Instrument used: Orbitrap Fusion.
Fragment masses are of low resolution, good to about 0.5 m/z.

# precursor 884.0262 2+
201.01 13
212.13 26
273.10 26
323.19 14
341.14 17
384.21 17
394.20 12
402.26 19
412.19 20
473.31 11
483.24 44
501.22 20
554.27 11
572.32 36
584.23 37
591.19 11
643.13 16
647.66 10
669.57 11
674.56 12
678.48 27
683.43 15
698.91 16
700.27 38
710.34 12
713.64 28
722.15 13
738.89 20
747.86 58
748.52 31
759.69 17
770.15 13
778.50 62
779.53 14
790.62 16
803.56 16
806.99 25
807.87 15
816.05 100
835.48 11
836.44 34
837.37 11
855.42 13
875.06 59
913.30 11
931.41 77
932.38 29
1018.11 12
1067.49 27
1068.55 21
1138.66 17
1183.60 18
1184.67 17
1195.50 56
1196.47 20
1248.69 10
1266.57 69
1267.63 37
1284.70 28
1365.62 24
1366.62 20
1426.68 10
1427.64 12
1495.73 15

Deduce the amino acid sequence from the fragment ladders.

Precursor at m/z 884.0262 and 2+, hence neutral mass 1766.038 Da.

y series from the C-terminal end, starting value H2O + H+ (19.018):
y 212.13: +193.11 = a gap that this step does not resolve
y 341.14: +129.01 = E
y 412.19: +71.05 = A
y 584.23: +172.04 = perhaps A + T, or D + G (order unknown)
y 931.41: +347.18 = a gap that this step does not resolve
y 1067.49: +136.08 = a gap that this step does not resolve
y 1138.66: +71.17 = A
y 1195.50: +56.84 = G
y 1266.57: +71.07 = A
y 1365.62: +99.05 = V
The whole peptide (MH+) lies 401.43 above the last y ion, matching a gap that this step does not resolve

b ions: N-terminus first, starting mass one proton (1.007):
b 273.10: +272.09 = a gap that this step does not resolve
b 402.26: +129.16 = E
b 501.22: +98.96 = V
b 572.32: +71.10 = A
b 700.27: +127.95 = perhaps K/Q, or A + G (order unknown)
b 836.44: +136.17 = a gap that this step does not resolve
b 1183.60: +347.16 = a gap that this step does not resolve
b 1284.70: +101.10 = T
b 1426.68: +141.98 = tentatively A + A
How far from the last b ion to MH+ minus water? 322.35 = a gap that this step does not resolve

Given the precursor mass, the b ion at 1284.70 and the y ion at 412.19 break bonds that are 71.16 apart: A

Reading, N- to C-terminus: (272.09 Da)EVAGA(136.17 Da)(347.16 Da)TAAE(193.11 Da) (unresolved stretches are given as masses).

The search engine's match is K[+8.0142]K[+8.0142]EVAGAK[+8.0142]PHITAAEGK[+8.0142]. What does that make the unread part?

272.09 Da is K[+8.0142]K[+8.0142], whose residues add up to 272.218.
136.17 Da is K[+8.0142], whose residues add up to 136.109.
347.16 Da is PHI, whose residues add up to 347.196.
193.11 Da is GK[+8.0142], whose residues add up to 193.131.
Its calculated mass is 1766.036 Da, and the precursor gives 1766.038.

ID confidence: 99%
Fragment ions: 816.05 (y16(2+)) | 931.41 (y9) | 1266.57 (y13) | 778.50 (b15(2+)) | 875.06 (precursor-H2O(2+)) | 747.86 (y15(2+)) | 1195.50 (y12) | 483.24 (y5 or b4-H2O) | 700.27 (b7) | 1267.63 (y13 isotope) | 584.23 (y6) | 572.32 (b5) | 836.44 (b8) | 932.38 (y9 isotope) | 1284.70 (b12) | 678.48 (b13(2+)) | 1067.49 (y10) | 273.10 (b2) | 212.13 (y2) | 806.99 (b16(2+) or y16-H2O(2+)) | 1365.62 (y14) | 1068.55 (y10 isotope) | 1196.47 (y12 isotope) | 412.19 (y4) | 1366.62 (y14 isotope) | 501.22 (b4) | 402.26 (b3) | 1183.60 (b11) | 341.14 (y3) | 1138.66 (y11) | 384.21 (b3-H2O) | 1184.67 (b11 isotope) | 683.43 (y14(2+) or b7-NH3) | 323.19 (y3-H2O) | 394.20 (y4-H2O) | 837.37 (b8 isotope) | 554.27 (b5-H2O) | 473.31 (a4) | 1426.68 (b14)